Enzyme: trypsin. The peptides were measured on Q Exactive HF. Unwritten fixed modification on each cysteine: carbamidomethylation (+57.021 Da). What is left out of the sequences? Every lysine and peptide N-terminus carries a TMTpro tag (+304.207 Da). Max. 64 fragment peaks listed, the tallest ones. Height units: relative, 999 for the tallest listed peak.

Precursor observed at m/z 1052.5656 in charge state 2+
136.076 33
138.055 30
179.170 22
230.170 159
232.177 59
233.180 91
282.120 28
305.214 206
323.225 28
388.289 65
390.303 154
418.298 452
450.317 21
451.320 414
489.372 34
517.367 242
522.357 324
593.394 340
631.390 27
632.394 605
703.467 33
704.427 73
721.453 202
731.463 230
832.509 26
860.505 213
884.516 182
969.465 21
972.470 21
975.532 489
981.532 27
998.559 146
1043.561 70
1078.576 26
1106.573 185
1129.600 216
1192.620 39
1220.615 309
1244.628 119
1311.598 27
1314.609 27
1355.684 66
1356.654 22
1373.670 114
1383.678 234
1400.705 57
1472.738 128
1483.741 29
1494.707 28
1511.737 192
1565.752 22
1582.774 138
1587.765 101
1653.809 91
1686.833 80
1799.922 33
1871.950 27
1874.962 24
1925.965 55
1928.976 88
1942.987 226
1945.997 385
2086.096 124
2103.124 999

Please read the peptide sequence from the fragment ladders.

From precursor m/z 1052.5656 and charge 2+, the neutral mass comes to 2103.117 Da.

y series read C-terminus first; origin at water plus a proton (19.018):
y1 451.320: +432.302 = K(+304.21)
y2 522.357: +71.037 = A
y3 593.394: +71.037 = A
y4 721.453: +128.059 = Q
y5 884.516: +163.063 = Y
y6 998.559: +114.043 = N
y7 1129.600: +131.041 = M
y8 1244.628: +115.028 = D
y9 1373.670: +129.042 = E
y10 1472.738: +99.068 = V
y11 1587.765: +115.027 = D
y12 1686.833: +99.068 = V
Gap between the last y ion and the whole peptide (MH+): 417.29 = L/I with the terminal +304.21

b ladder (N-terminus first), start = proton (1.007):
b1 418.298: +417.291 = L/I with the terminal +304.21
b2 517.367: +99.069 = V
b3 632.394: +115.027 = D
b4 731.463: +99.069 = V
b5 860.505: +129.042 = E
b6 975.532: +115.027 = D
b7 1106.573: +131.041 = M
b8 1220.615: +114.042 = N
b9 1383.678: +163.063 = Y
b10 1511.737: +128.059 = Q
b11 1582.774: +71.037 = A
b12 1653.809: +71.035 = A
From the last b ion to the whole peptide (MH+, less water): 432.30 = K(+304.21)

The matching peptide is LVDVEDMNYQAAK; 2103.117 Da is its calculated mass. These steps cannot tell L from I.

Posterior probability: 99%
Peak assignments: 136.076 Y immonium | 305.214 tag ion | 390.303 a(1) | 418.298 b(1) | 451.320 y(1) | 489.372 a(2) | 517.367 b(2) | 522.357 y(2) | 593.394 y(3) | 632.394 b(3) | 703.467 a(4) | 704.427 y(4)-NH3 | 721.453 y(4) | 731.463 b(4) | 832.509 a(5) | 860.505 b(5) | 884.516 y(5) | 975.532 b(6) | 981.532 y(6)-NH3 | 998.559 y(6) | 1043.561 precursor-H2O++ | 1078.576 a(7) | 1106.573 b(7) | 1129.600 y(7) | 1192.620 a(8) | 1220.615 b(8) | 1244.628 y(8) | 1355.684 a(9) | 1356.654 y(9)-NH3 | 1373.670 y(9) | 1383.678 b(9) | 1472.738 y(10) | 1483.741 a(10) | 1494.707 b(10)-NH3 | 1511.737 b(10) | 1565.752 b(11)-NH3 | 1582.774 b(11) | 1587.765 y(11) | 1653.809 b(12) | 1686.833 y(12)